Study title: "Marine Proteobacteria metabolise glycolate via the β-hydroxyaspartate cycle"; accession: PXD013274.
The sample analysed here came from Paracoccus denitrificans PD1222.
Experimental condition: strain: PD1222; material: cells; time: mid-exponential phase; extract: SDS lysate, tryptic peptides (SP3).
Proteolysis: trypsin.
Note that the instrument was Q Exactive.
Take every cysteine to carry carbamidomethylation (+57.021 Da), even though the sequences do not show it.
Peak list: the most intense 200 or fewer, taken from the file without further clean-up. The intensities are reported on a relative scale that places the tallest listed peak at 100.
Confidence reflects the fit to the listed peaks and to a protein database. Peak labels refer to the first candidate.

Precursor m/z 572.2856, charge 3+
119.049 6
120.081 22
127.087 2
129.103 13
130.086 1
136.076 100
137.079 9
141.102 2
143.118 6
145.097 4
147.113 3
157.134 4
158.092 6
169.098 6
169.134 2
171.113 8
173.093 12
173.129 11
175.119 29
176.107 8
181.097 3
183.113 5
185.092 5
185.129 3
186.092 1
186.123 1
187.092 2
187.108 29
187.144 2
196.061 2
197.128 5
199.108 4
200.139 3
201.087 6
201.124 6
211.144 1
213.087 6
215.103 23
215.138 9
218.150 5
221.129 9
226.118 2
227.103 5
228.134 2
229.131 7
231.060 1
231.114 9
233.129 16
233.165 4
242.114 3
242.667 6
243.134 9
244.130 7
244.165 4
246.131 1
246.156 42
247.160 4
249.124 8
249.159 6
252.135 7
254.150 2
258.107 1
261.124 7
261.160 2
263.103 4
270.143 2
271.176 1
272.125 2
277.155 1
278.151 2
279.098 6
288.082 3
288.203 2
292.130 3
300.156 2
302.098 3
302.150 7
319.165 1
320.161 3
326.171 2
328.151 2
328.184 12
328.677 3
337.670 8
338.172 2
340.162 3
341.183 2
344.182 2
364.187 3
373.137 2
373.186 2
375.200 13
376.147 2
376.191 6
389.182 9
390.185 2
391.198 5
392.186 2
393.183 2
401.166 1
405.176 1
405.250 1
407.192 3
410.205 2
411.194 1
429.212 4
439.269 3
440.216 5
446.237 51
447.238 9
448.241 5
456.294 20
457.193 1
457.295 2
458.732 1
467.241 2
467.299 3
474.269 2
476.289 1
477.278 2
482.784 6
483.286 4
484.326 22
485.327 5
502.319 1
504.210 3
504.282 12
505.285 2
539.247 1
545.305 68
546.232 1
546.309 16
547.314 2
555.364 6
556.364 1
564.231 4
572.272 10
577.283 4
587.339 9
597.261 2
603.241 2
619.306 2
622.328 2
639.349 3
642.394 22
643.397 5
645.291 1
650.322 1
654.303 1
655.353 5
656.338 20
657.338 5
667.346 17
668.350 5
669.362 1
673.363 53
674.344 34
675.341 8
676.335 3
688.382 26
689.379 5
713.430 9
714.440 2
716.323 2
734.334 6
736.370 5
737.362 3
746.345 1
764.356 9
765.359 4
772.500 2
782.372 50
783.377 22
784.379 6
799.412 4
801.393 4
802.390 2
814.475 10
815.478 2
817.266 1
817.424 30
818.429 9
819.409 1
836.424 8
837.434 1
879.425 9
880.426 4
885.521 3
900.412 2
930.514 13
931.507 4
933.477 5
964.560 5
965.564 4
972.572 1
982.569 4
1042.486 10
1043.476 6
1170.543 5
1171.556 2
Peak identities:
mz,ion
175.12,y1 +R
246.16,y2 +A
375.20,y3 +E
446.24,y4 +A
545.31,y5 +V
673.36,y6 +Q
836.42,y7 +Y
933.48,y8 +P
467.24,y8++
736.37,y12++
244.13,b2 +KD
391.20,b3 +F
504.28,b4 +L
667.35,b5 +Y
782.37,b6 +D
879.43,b7 +P
440.22,b7++
1042.49,b8 +Y
1170.54,b9 +Q
158.09,y1-NH3
229.13,y2-NH3
429.21,y4-NH3
655.35,y6-H2O
656.34,y6-NH3
328.18,y6-H2O++
410.21,y7-NH3++
458.73,y8-NH3++
226.12,b2-H2O
227.10,b2-NH3
373.19,b3-H2O
650.32,b5-NH3
764.36,b6-H2O
476.29,a4
639.35,a5
143.12,internal-VA-CO
171.11,internal-VA
173.09,internal-AE-CO
185.09,internal-DP-CO
200.14,internal-QV-CO
201.09,internal-AE
213.09,internal-DP
228.13,internal-QV
233.13,internal-PY-CO
233.17,internal-FL-CO
249.16,internal-LY-CO
261.12,internal-PY
261.16,internal-FL
263.10,internal-DF
272.13,internal-AEA
277.16,internal-LY
279.10,internal-YD
292.13,internal-YQ
300.16,internal-VAE
389.18,internal-PYQ
504.21,internal-DPYQ
539.25,internal-DFLY
120.08,Imm-F
136.08,Imm-Y
137.08,Imm-Y M+1
247.16,y2 M+1
390.19,internal-PYQ M+1
447.24,y4 M+1
448.24,y4 M+2
505.29,b4 M+1
546.31,y5 M+1
547.31,y5 M+2
657.34,y6-NH3 M+1
668.35,b5 M+1
765.36,b6-H2O M+1
783.38,b6 M+1
784.38,b6 M+2
837.43,y7 M+1
880.43,b7 M+1
1171.56,b9 M+1
Peptide: KDFLYDPYQVAEAR (prob. 99%)
Modifications: none
Formula: C79H115N19O24
Theoretical neutral mass: 1713.8362 Da
Bonds covered: 12 of 13
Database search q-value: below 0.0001
From protein: Indole-3-glycerol phosphate synthase (trpC, A1B3Y7)
Protein positions: 119-132
Measured neutral mass: 1713.835 Da
Residues whose order the peaks leave open: K1-D2